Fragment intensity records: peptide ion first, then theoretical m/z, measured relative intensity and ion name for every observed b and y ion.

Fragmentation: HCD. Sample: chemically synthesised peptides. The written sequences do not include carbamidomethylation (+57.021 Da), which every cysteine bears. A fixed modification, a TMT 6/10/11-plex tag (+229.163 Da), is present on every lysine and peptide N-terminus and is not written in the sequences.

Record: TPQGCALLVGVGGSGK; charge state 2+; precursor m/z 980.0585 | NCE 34
m_z=331.2179, height=100, id=b1+
m_z=376.2757, height=12, id=y1+
m_z=433.2972, height=14, id=y2+
m_z=520.3292, height=8, id=y3+
m_z=556.3292, height=10, id=b3+
m_z=577.3507, height=11, id=y4+
m_z=613.3507, height=5, id=b4+
m_z=634.3721, height=44, id=y5+
m_z=733.4406, height=10, id=y6+
m_z=773.3813, height=7, id=b5+
m_z=790.4620, height=62, id=y7+
m_z=814.9532, height=16, id=y15++
m_z=844.4185, height=10, id=b6+
m_z=889.5305, height=25, id=y8+
m_z=957.5025, height=16, id=b7+
m_z=1002.6145, height=16, id=y9+
m_z=1070.5865, height=15, id=b8+
m_z=1115.6986, height=6, id=y10+
m_z=1169.6550, height=12, id=b9+
m_z=1186.7357, height=4, id=y11+
m_z=1226.6765, height=4, id=b10+
m_z=1325.7449, height=4, id=b11+
m_z=1346.7664, height=2, id=y12+
m_z=1403.7878, height=3, id=y13+
m_z=1628.8992, height=5, id=y15+

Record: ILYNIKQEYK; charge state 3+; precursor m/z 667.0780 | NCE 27
m_z=343.2543, height=8, id=b1+
m_z=376.2757, height=4, id=y1+
m_z=456.3383, height=3, id=b2+
m_z=539.3391, height=7, id=y2+
m_z=577.3527, height=3, id=y5++
m_z=602.3969, height=13, id=b6++
m_z=619.4017, height=2, id=b3+
m_z=633.8947, height=3, id=y6++
m_z=666.4262, height=100, id=b7++
m_z=690.9162, height=6, id=y7++
m_z=730.9475, height=12, id=b8++
m_z=772.4479, height=11, id=y8++
m_z=796.4402, height=3, id=y4+
m_z=812.4792, height=3, id=b9++
m_z=828.9899, height=19, id=y9++
m_z=846.5287, height=2, id=b5+

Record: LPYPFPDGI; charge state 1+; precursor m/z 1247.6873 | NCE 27
m_z=343.2543, height=36, id=b1+
m_z=401.2031, height=28, id=y4+
m_z=440.3070, height=6, id=b2+
m_z=548.2715, height=3, id=y5+
m_z=603.3704, height=76, id=b3+
m_z=645.3243, height=55, id=y6+
m_z=700.4232, height=3, id=b4+
m_z=808.3876, height=6, id=y7+
m_z=847.4915, height=52, id=b5+
m_z=905.4404, height=100, id=y8+
m_z=944.5443, height=1, id=b6+
m_z=1059.5713, height=41, id=b7+
m_z=1116.5928, height=4, id=b8+

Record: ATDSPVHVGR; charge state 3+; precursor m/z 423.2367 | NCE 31
m_z=175.1190, height=18, id=y1+
m_z=232.1404, height=13, id=y2+
m_z=234.6375, height=37, id=y4++
m_z=284.1717, height=3, id=y5++
m_z=301.2073, height=4, id=b1+
m_z=331.2088, height=37, id=y3+
m_z=332.6981, height=8, id=y6++
m_z=376.2141, height=6, id=y7++
m_z=402.2550, height=5, id=b2+
m_z=468.2677, height=85, id=y4+
m_z=517.2819, height=74, id=b3+
m_z=567.3362, height=25, id=y5+
m_z=604.3140, height=100, id=b4+
m_z=664.3889, height=13, id=y6+
m_z=701.3668, height=7, id=b5+
m_z=751.4210, height=2, id=y7+
m_z=800.4351, height=25, id=b6+
m_z=866.4479, height=2, id=y8+
m_z=967.4955, height=2, id=y9+

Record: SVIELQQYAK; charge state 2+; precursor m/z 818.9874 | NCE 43
m_z=317.2022, height=92, id=b1+
m_z=376.2757, height=49, id=y1+
m_z=416.2707, height=100, id=b2+
m_z=447.3128, height=39, id=y2+
m_z=529.3547, height=55, id=b3+
m_z=610.3762, height=27, id=y3+
m_z=658.3973, height=96, id=b4+
m_z=738.4348, height=14, id=y4+
m_z=771.4814, height=27, id=b5+
m_z=866.4933, height=8, id=y5+
m_z=899.5400, height=21, id=b6+
m_z=979.5774, height=8, id=y6+
m_z=1027.5985, height=8, id=b7+
m_z=1108.6200, height=5, id=y7+
m_z=1190.6619, height=2, id=b8+
m_z=1221.7041, height=2, id=y8+
m_z=1261.6990, height=1, id=b9+

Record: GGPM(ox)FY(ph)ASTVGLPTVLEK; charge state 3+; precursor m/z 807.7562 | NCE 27
m_z=376.2757, height=18, id=y1+
m_z=458.2893, height=61, id=y6++
m_z=505.3183, height=17, id=y2+
m_z=514.8313, height=4, id=y7++
m_z=588.3013, height=4, id=b4+
m_z=618.4024, height=24, id=y3+
m_z=717.4708, height=8, id=y4+
m_z=735.3697, height=5, id=b5+
m_z=818.5185, height=5, id=y5+
m_z=915.5712, height=100, id=y6+
m_z=1049.4365, height=12, id=b7+
m_z=1085.6768, height=25, id=y8+
m_z=1136.4685, height=5, id=b8+
m_z=1336.5846, height=5, id=b10+
m_z=1393.6061, height=8, id=b11+
m_z=1506.6902, height=17, id=b12+

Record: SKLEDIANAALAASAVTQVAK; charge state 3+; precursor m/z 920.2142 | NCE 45
m_z=317.2022, height=3, id=b1+
m_z=337.7337, height=3, id=b2++
m_z=376.2757, height=22, id=y1+
m_z=394.2757, height=3, id=b3++
m_z=447.3128, height=23, id=y2+
m_z=458.7970, height=7, id=b4++
m_z=516.3105, height=100, id=b5++
m_z=516.8162, height=28, id=y8++
m_z=546.3813, height=11, id=y3+
m_z=572.8525, height=23, id=b6++
m_z=608.3711, height=35, id=b7++
m_z=665.3926, height=68, id=b8++
m_z=674.4398, height=7, id=y4+
m_z=700.9111, height=38, id=b9++
m_z=736.4297, height=19, id=b10++
m_z=775.4875, height=9, id=y5+
m_z=787.5442, height=3, id=b3+
m_z=792.9717, height=3, id=b11++
m_z=828.4902, height=2, id=b12++
m_z=916.5868, height=2, id=b4+
m_z=945.5930, height=2, id=y7+
m_z=1031.6138, height=17, id=b5+
m_z=1032.6251, height=6, id=y8+
m_z=1103.6622, height=1, id=y9+
m_z=1144.6978, height=4, id=b6+
m_z=1215.7349, height=4, id=b7+
m_z=1329.7778, height=3, id=b8+
m_z=1400.8149, height=2, id=b9+

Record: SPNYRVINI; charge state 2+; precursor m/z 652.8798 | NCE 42
m_z=132.1019, height=5, id=y1+
m_z=246.1448, height=19, id=y2+
m_z=317.2022, height=100, id=b1+
m_z=359.2289, height=2, id=y3+
m_z=414.2550, height=1, id=b2+
m_z=424.2348, height=67, id=b5++
m_z=473.7690, height=14, id=b6++
m_z=528.2979, height=89, id=b3+
m_z=530.3110, height=17, id=b7++
m_z=587.3325, height=16, id=b8++
m_z=614.3984, height=5, id=y5+
m_z=691.3613, height=32, id=b4+
m_z=777.4617, height=6, id=y6+
m_z=847.4623, height=3, id=b5+
m_z=891.5047, height=3, id=y7+
m_z=946.5308, height=4, id=b6+
m_z=988.5574, height=46, id=y8+

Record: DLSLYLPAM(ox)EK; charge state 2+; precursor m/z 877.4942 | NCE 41
m_z=345.1971, height=84, id=b1+
m_z=376.2757, height=35, id=y1+
m_z=458.2812, height=39, id=b2+
m_z=505.3183, height=17, id=y2+
m_z=545.3132, height=100, id=b3+
m_z=658.3973, height=86, id=b4+
m_z=820.4436, height=11, id=y5+
m_z=821.4606, height=74, id=b5+
m_z=933.5276, height=1, id=y6+
m_z=934.5447, height=27, id=b6+
m_z=1102.6345, height=2, id=b8+

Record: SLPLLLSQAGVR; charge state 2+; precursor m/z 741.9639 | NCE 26
m_z=175.1190, height=14, id=y1+
m_z=317.2022, height=22, id=b1+
m_z=331.2088, height=2, id=y3+
m_z=402.2459, height=3, id=y4+
m_z=430.2863, height=94, id=b2+
m_z=527.3391, height=3, id=b3+
m_z=530.3045, height=3, id=y5+
m_z=583.8664, height=4, id=y11++
m_z=617.3365, height=9, id=y6+
m_z=640.4232, height=9, id=b4+
m_z=730.4206, height=12, id=y7+
m_z=753.5072, height=17, id=b5+
m_z=866.5912, height=14, id=b6+
m_z=953.6233, height=4, id=b7+
m_z=956.5887, height=4, id=y9+
m_z=1053.6415, height=100, id=y10+
m_z=1081.6819, height=4, id=b8+
m_z=1152.7190, height=5, id=b9+
m_z=1166.7256, height=13, id=y11+
m_z=1209.7405, height=4, id=b10+

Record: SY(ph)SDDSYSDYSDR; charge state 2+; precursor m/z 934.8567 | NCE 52
m_z=175.1190, height=100, id=y1+
m_z=290.1459, height=9, id=y2+
m_z=317.2022, height=28, id=b1+
m_z=377.1779, height=9, id=y3+
m_z=540.2413, height=28, id=y4+
m_z=560.2319, height=6, id=b2+
m_z=647.2639, height=4, id=b3+
m_z=655.2682, height=2, id=y5+
m_z=762.2909, height=14, id=b4+
m_z=877.3178, height=16, id=b5+
m_z=964.3499, height=3, id=b6+
m_z=992.3956, height=2, id=y8+